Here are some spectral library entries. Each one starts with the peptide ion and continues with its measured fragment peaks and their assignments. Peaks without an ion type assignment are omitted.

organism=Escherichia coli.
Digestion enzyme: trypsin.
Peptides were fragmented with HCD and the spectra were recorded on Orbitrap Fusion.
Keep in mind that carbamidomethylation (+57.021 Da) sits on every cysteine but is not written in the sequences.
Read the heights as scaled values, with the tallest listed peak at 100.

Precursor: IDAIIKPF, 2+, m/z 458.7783
120.080   100.0% [imm(F)] | 157.133   25.9% [AI-CO internal] | 166.086   84.8% [y1+] |
185.128   21.6% [AI internal] | 187.071   7.0% [DA internal] | 199.180   12.6% [II-CO internal] |
201.123   55.0% [a2+] | 211.107   11.8% [b2-H2O+] | 227.175   7.3% [II internal] |
229.118   86.2% [b2+] | 242.186   52.3% [IK internal] | 263.139   83.0% [y2+] |
298.212   15.0% [AII internal] | 300.155   83.9% [b3+] | 367.234   14.1% [b7-H2O++] |
385.244   6.9% [a4+] | 391.233   30.3% [y3+] | 413.239   22.8% [b4+] |
504.318   18.0% [y4+] | 688.438   15.5% [y6+] | 803.465   18.1% [y7+]
Posterior probability: 99%

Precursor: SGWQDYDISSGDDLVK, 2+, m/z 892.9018
147.113   17.9% [y1+] | 159.091   100.0% [imm(W)] | 201.123   7.7% [IS internal] |
229.118   6.9% [DI internal] | 244.092   10.9% [QD internal] | 244.108   12.1% [GW internal] |
246.181   11.8% [y2+] | 315.144   15.1% [WQ internal] | 331.139   36.3% [b3+] |
359.264   7.9% [y3+] | 430.172   6.2% [WQD internal] | 459.198   10.6% [b4+] |
474.291   9.3% [y4+] | 522.183   5.5% [QDYD internal] | 574.225   10.7% [b5+] |
646.339   10.5% [y6+] | 733.370   16.0% [y7+] | 820.403   56.3% [y8+] |
933.485   23.3% [y9+] | 1048.511   28.1% [y10+] | 1211.580   15.9% [y11+] |
1326.597   29.3% [y12+] | 1437.634   8.4% [y13-NH3+] | 1438.641   10.1% [y13-NH3+ iso1] |
1454.653   5.6% [y13+] | 1455.663   6.5% [y13+ iso1] | 1456.657   7.8% [y13+ iso2]
Posterior probability: 99%

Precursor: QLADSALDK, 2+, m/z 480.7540
101.071   10.9% [a1+] | 129.102   60.6% [y1-H2O+] | 130.086   26.2% [y1-NH3+] |
147.113   57.5% [y1+] | 214.155   44.9% [a2+] | 224.139   17.3% [b2-H2O+] |
225.123   18.6% [b2-NH3+] | 242.150   12.8% [b2+] | 244.129   11.0% [y2-H2O+] |
262.139   54.8% [y2+] | 296.160   8.5% [b3-NH3+] | 375.225   20.4% [y3+] |
446.260   14.6% [y4+] | 471.748   100.0% [p-H2O++] | 533.292   54.4% [y5+] |
568.272   12.9% [b6-H2O+] | 648.319   48.4% [y6+] | 681.355   8.9% [b7-H2O+] |
719.355   84.3% [y7+] | 796.382   14.5% [b8-H2O+]
Posterior probability: 99%

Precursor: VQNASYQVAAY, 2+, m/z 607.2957
115.086   8.7% [AA-CO internal] | 136.075   46.7% [imm(Y)] | 143.081   11.7% [AA internal] |
143.117   7.7% [VA-CO internal] | 171.113   9.5% [VA internal] | 182.081   100.0% [y1+] |
211.107   5.0% [b2-NH3+] | 228.134   20.2% [b2+] | 242.150   10.5% [VAA internal] |
253.118   63.0% [y2+] | 292.129   7.5% [YQ internal] | 299.171   5.2% [QVA internal] |
314.146   4.8% [QNA internal] | 324.155   7.7% [y3+] | 342.177   7.7% [b3+] |
379.162   6.0% [SYQ internal] | 396.188   24.3% [b4-NH3+] | 413.214   8.7% [b4+] |
500.248   9.0% [b5+] | 663.310   9.2% [b6+] | 773.365   7.1% [b7-H2O+] |
774.348   9.5% [b7-NH3+] | 791.370   30.7% [b7+] | 873.413   7.3% [b8-NH3+] |
890.438   13.3% [b8+] | 961.478   4.3% [b9+]
Posterior probability: 99%

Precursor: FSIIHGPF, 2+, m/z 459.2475
110.071   12.2% [imm(H)] | 120.081   100.0% [imm(F)] | 127.086   2.1% [GP-CO internal] |
155.081   3.6% [GP internal] | 166.086   1.6% [y1+] | 173.128   4.9% [SI-CO internal] |
195.087   6.2% [HG internal] | 201.123   2.9% [SI internal] | 207.112   25.6% [a2+] |
217.097   1.9% [b2-H2O+] | 223.155   1.2% [IH-CO internal] | 235.107   11.8% [b2+] |
251.150   9.2% [IH internal] | 263.139   5.7% [y2+] | 308.171   3.5% [IHG internal] |
320.160   8.2% [y3+] | 330.181   2.7% [b3-H2O+] | 364.234   7.5% [IIH internal] |
421.255   4.7% [IIHG internal] | 439.208   1.2% [y4-H2O+] | 451.266   7.5% [SIIH internal] |
457.219   19.8% [y4+] | 570.303   7.1% [y5+] | 655.356   1.4% [b6+] |
683.387   8.7% [y6+] | 770.419   13.5% [y7+]
Posterior probability: 99%

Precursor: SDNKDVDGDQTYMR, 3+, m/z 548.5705
136.075   24.3% [imm(Y)] | 175.071   42.3% [a2+] | 175.118   41.4% [y1+] |
203.066   83.8% [b2+] | 272.124   21.4% [VDG internal] | 288.082   11.4% [DGD internal] |
306.159   43.5% [y2+] | 340.662   14.8% [y5-H2O++] | 345.140   20.5% [DQT internal] |
469.222   81.8% [y3+] | 473.691   10.8% [b9++] | 560.230   25.2% [b5+] |
570.269   100.0% [y4+] | 659.298   26.1% [b6+] | 680.318   10.7% [y5-H2O+] |
681.303   33.4% [y5-NH3+] | 698.328   29.4% [y5+] | 774.324   18.6% [b7+] |
870.374   10.1% [y7+] | 946.373   17.7% [b9+]
Posterior probability: 99%